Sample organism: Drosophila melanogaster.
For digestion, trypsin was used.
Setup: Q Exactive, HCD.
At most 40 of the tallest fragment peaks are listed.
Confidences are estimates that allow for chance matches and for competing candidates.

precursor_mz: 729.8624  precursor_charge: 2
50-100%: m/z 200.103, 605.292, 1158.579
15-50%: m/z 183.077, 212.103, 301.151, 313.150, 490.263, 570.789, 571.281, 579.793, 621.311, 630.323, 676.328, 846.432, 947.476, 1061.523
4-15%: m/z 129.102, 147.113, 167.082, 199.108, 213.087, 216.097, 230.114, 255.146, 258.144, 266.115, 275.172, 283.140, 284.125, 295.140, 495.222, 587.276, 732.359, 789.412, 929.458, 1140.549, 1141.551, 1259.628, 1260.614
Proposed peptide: AQTPNTGLAN(deam)GGTQK [99%]
Mods: deamidation on N10 | Molecular formula: C59H99N19O24 | Mass error: -0.5 ppm | Share of listed intensity explained: 90% | Measured neutral mass: 1457.710 Da | Order taken from the database: A1-Q2, G11-T13
Annotated peaks: 129.102: y1-H2O, 147.113: y1, 183.077: b2-NH3, 199.108: internal-TP, 200.103: b2, 212.103: internal-PN, 216.097: internal-NT, 230.114: internal-QT, 258.144: y2-NH3, 275.172: y2, 283.140: b3-H2O, 284.125: b3-NH3, 295.140: internal-TPN-H2O, 301.151: b3, 313.150: internal-TPN, 490.263: y5, 495.222: b5-NH3, 570.789: y12-H2O^2, 571.281: y12-NH3^2, 579.793: y12^2, 587.276: y6-H2O, 605.292: y6, 621.311: y13-H2O^2, 676.328: y7, 789.412: y8, 846.432: y9, 947.476: y10, 1061.523: y11, 1141.551: y12-NH3, 1158.579: y12, 1259.628: y13